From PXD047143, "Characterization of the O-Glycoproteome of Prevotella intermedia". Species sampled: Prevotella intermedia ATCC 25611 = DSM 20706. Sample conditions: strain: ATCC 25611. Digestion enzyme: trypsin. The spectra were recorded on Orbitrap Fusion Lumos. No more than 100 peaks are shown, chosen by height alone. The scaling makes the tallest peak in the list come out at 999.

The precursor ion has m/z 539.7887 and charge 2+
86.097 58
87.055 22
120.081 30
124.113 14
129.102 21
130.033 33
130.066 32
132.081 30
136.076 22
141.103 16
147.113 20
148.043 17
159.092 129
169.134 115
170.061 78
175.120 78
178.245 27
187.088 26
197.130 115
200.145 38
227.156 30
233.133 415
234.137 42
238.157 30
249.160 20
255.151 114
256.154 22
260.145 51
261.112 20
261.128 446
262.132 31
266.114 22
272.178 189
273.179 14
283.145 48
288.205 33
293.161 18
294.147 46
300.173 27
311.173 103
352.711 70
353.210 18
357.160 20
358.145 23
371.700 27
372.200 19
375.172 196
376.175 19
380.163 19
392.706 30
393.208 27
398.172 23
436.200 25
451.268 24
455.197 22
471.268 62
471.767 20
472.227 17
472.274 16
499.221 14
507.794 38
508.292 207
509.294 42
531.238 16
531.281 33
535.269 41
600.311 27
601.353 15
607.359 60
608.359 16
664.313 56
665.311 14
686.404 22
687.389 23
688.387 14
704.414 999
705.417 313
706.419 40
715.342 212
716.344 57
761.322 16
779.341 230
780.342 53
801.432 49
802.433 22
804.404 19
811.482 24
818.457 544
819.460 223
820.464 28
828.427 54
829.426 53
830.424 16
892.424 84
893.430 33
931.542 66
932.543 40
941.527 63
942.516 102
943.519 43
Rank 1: M(ox)LNPVGYLR (confidence 0.99)
Chemical formula: C48H79N13O13S
Calculated monoisotopic mass: 1077.5641 Da
Explained intensity: 62%
Backbone bonds with an ion: 8 of 8
Peak annotations: 704.414 -> y6; 818.457 -> y7; 261.128 -> b2; 233.133 -> a2; 705.417 -> y6 isotope; 819.460 -> y7 isotope; 508.292 -> y4; 375.172 -> b3; 197.130 -> b2-CH4SO; 311.173 -> b3-CH4SO; 175.120 -> y1; 352.711 -> y6 2+; 931.542 -> y8; 607.359 -> y5; 86.097 -> immonium L/I; 801.432 -> y7-NH3; 234.137 -> a2 isotope; 509.294 -> y4 isotope; 706.419 -> y6 2nd isotope; 932.543 -> y8 isotope; 507.794 -> prec-CH4SO 2+; 531.281 -> prec-NH3 2+; 288.205 -> y2; 262.132 -> b2 isotope; 820.464 -> y7 2nd isotope; 451.268 -> y3; 358.145 -> b3-NH3; 687.389 -> y6-NH3; 455.197 -> b4-NH3; 136.076 -> immonium Y; 802.433 -> y7-NH3 isotope; 87.055 -> immonium N; 357.160 -> b3-H2O; 376.175 -> b3 isotope; 353.210 -> y6 2+ isotope; 472.227 -> b4; 608.359 -> y5 isotope; 688.387 -> y6-NH3 isotope
Likely also present: WLDEVNM(ox)R (2+, m/z 539.75): 300.173 -> b2; 436.200 -> y3; 535.269 -> y4; 664.313 -> y5; 779.341 -> y6; 892.424 -> y7